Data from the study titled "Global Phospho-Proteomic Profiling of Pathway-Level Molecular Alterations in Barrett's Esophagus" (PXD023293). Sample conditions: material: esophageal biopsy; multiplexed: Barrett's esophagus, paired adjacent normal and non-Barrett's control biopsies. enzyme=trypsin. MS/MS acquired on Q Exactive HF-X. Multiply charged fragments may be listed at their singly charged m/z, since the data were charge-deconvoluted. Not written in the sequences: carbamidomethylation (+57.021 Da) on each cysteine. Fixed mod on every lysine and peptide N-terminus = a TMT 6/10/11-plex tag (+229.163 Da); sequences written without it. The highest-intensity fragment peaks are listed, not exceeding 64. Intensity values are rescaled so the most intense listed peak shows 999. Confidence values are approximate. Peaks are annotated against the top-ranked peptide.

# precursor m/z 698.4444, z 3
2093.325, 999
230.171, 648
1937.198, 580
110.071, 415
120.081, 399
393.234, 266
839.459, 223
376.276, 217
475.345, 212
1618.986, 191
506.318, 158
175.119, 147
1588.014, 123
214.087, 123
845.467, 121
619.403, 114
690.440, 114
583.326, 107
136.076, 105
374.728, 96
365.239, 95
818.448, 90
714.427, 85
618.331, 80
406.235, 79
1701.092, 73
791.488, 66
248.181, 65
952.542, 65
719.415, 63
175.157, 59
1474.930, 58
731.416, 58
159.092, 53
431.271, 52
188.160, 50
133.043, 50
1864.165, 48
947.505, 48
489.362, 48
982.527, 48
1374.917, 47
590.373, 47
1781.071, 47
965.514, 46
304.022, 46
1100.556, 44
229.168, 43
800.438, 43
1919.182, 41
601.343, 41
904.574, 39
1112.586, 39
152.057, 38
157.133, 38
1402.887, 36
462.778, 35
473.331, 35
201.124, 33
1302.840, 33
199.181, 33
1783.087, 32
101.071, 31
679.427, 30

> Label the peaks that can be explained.
376.276 [y_1], 475.345 [y_2], 590.373 [y_3], 719.415 [y_4], 1302.840 [y_7], 1474.930 [y_9], 1588.014 [y_10], 1701.092 [y_11], 393.234 [b_1], 506.318 [b_2], 619.403 [b_3], 690.440 [b_4], 791.488 [b_5], 904.574 [b_6], 1374.917 [b_8], 1618.986 [b_10], 365.239 [a_1], 2093.325 [prec], 136.076 [imm(Y)], 230.171 [intact tag]

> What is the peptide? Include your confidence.
YILATLLKEDVK
Confidence: 99%